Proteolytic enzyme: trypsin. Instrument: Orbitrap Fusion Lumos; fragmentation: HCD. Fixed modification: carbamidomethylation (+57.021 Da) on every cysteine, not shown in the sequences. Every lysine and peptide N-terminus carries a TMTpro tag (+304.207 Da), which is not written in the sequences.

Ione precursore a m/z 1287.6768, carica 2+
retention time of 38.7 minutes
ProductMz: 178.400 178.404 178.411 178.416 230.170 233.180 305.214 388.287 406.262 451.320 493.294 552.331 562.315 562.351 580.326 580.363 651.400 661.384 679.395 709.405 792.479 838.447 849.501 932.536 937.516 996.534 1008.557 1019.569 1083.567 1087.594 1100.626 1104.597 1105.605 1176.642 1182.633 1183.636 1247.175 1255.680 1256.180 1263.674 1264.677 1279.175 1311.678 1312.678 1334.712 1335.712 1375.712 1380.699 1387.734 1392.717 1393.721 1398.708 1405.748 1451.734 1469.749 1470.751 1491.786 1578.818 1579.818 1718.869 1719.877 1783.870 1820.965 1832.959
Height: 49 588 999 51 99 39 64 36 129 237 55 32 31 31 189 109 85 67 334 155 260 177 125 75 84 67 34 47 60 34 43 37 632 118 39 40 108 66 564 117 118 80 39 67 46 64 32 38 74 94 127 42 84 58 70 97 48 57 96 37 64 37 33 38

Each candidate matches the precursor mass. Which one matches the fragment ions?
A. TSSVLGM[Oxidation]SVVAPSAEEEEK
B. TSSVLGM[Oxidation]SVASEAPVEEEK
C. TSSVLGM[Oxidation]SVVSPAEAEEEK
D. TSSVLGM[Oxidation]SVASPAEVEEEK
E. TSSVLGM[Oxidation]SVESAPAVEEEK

E, i.e. TSSVLGM[Oxidation]SVESAPAVEEEK. Number of matched b and y ions: 16 for A, 19 for B, 16 for C, 17 for D and 24 for E.

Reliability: 99%
Peak annotations:
451.320: y(1)
580.363: y(2)
709.405: y(3)
838.447: y(4)
937.516: y(5)
1008.557: y(6)
1105.605: y(7)
1176.642: y(8)
1263.674: y(9)
1392.717: y(10)
1491.786: y(11)
1578.818: y(12)
406.262: b(1)
493.294: b(2)
580.326: b(3)
679.395: b(4)
792.479: b(5)
849.501: b(6)
996.534: b(7)
1083.567: b(8)
1182.633: b(9)
1311.678: b(10)
1398.708: b(11)
1469.749: b(12)
562.351: y(2)-H2O
1087.594: y(7)-H2O
1718.869: y(14)-CH4SO
562.315: b(3)-H2O
661.384: b(4)-H2O
932.536: b(7)-CH4SO
1019.569: b(8)-CH4SO
1334.712: b(11)-CH4SO
1380.699: b(11)-H2O
1405.748: b(12)-CH4SO
1451.734: b(12)-H2O
552.331: a(3)
651.400: a(4)
1255.680: prec-CH4SO++
1279.175: prec-NH3++
305.214: intact tag
1183.636: b(9) 13C
1264.677: y(9) 13C
1335.712: b(11)-CH4SO 13C
1393.721: y(10) 13C
1470.751: b(12) 13C
1579.818: y(12) 13C
1719.877: y(14)-CH4SO 13C